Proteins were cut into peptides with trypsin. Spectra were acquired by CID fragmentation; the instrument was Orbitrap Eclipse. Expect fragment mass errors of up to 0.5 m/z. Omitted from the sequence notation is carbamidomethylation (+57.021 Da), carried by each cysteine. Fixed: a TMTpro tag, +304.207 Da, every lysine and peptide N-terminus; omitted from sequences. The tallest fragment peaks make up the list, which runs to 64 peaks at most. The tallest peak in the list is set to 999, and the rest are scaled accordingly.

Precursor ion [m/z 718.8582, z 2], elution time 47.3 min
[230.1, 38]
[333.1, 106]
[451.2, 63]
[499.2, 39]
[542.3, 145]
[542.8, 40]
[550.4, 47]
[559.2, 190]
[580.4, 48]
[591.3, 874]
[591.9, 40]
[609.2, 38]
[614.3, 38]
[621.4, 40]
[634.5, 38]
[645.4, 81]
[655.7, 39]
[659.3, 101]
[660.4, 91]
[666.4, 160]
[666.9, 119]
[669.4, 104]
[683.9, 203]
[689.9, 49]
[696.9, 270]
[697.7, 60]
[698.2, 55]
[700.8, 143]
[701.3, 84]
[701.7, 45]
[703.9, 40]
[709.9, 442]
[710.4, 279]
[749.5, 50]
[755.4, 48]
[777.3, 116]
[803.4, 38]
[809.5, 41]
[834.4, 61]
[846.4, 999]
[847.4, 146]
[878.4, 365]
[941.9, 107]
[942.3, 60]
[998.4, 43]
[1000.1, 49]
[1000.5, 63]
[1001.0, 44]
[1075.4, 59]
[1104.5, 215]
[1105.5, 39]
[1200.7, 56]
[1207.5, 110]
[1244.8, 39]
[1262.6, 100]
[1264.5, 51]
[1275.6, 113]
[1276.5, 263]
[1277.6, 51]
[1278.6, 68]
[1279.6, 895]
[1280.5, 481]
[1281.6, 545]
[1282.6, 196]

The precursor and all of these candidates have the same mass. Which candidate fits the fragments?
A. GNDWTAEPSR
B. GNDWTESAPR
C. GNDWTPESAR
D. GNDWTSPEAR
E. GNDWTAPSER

The answer is GNDWTPESAR, option C. Matched b and y fragment ions: 8 for A, 8 for B, 10 for C, 8 for D and 8 for E.

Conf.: 0.99
Labelled peaks: {"y3": 333.1, "y5": 559.2, "y7": 846.4, "y9": 1075.4, "b3": 591.3, "b4": 777.3, "b5": 878.4, "b7": 1104.5, "b9": 1262.6, "y5-NH3": 542.3, "a4": 749.5, "prec-H2O^2+": 709.9, "y7 isotope": 847.4, "b7 isotope": 1105.5}